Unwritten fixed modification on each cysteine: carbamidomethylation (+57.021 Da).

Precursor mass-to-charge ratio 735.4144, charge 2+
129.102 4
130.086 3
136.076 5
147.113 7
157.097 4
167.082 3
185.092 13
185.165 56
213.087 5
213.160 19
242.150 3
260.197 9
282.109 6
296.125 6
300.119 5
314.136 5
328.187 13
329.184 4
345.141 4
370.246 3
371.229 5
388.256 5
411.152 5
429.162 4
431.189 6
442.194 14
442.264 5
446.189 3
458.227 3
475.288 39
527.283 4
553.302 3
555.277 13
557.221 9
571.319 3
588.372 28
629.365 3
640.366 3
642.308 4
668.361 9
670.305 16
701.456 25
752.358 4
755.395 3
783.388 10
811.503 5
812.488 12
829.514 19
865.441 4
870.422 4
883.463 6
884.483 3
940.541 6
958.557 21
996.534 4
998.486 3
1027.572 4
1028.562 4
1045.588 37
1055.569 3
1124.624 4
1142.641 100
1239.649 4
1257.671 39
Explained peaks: {"129.102": "y1-H2O", "130.086": "y1-NH3", "147.113": "y1", "157.097": "internal PS-CO", "167.082": "internal PS-H2O", "185.092": "internal PS", "185.165": "a2", "213.087": "internal DP", "213.160": "b2", "242.150": "internal QL", "260.197": "y2", "282.109": "internal DPS-H2O", "296.125": "internal PSE-H2O", "300.119": "internal DPS", "314.136": "internal PSE", "328.187": "b3", "329.184": "internal LSQ", "345.141": "internal SEQ", "370.246": "y3-H2O", "371.229": "y3-NH3", "388.256": "y3", "429.162": "internal DPSE", "442.194": "internal PSEQ", "442.264": "internal QLLS", "458.227": "internal SEQL", "475.288": "y4", "555.277": "internal PSEQL", "588.372": "y5", "668.361": "internal PSEQLL", "701.456": "y6", "811.503": "y7-H2O", "812.488": "y7-NH3", "829.514": "y7", "940.541": "y8-H2O", "958.557": "y8", "1027.572": "y9-H2O", "1028.562": "y9-NH3", "1045.588": "y9", "1124.624": "y10-H2O", "1142.641": "y10", "1239.649": "y11-H2O", "1257.671": "y11"}
Peptide candidates: {"LVDPSEQLLSQLK": 0.99}
PTMs: none; Elemental formula: C65H112N16O22; Calculated monoisotopic mass: 1468.8137 Da; Bond coverage: 11 of 12; From protein: ABC transporter domain-containing protein (g.20062, A0A1B6F927)

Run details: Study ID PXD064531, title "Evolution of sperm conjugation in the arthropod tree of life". Conditions of this sample: organism: Cuerna striata; material: spermatostyles (pooled from several males); extract: SDS-PAGE gel slice, in-gel tryptic digest; fraction: gel slice 2. Cleaved with trypsin. Instrument: Orbitrap Fusion Lumos.